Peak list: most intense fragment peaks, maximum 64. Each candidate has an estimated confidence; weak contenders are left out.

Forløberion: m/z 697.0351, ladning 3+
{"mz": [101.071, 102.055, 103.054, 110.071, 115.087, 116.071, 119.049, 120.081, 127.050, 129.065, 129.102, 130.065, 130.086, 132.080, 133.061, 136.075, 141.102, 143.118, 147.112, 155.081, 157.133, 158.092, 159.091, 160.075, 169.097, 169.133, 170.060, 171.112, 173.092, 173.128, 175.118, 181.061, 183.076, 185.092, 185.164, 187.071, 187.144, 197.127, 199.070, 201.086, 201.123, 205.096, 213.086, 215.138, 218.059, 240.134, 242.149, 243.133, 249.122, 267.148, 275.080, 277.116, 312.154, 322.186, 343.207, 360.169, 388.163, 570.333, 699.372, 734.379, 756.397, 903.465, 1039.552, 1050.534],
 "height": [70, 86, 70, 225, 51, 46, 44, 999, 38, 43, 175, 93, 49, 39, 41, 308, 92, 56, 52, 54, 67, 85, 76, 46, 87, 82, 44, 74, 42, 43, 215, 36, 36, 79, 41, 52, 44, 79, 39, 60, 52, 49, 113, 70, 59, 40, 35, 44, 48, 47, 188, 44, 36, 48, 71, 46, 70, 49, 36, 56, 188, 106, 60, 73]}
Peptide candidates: {"C[Carbamidomethyl]GGIVKPDIVFFGENLPAR": 0.99}
Chemical formula: C95H149N25O26S | Calculated monoisotopic mass: 2088.0826 Da | Measured neutral mass: 2088.083 Da | Residues the ladder does not order: C1-G2, V5-V10, N15-L16, P17-A18
Explained peaks: 102.055: immonium E, 120.081: immonium F, 158.092: y1-NH3, 175.118: y1, 218.059: b2, 275.080: b3, 343.207: y3, 360.169: a4, 388.163: b4, 570.333: y5, 699.372: y6, 756.397: y7, 903.465: y8, 1039.552: b10, 1050.534: y9

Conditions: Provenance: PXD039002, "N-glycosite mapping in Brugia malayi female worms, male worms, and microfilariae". Origin (species): Brugia malayi. Protease used: trypsin. Recorded with HCD fragmentation (instrument: Q Exactive).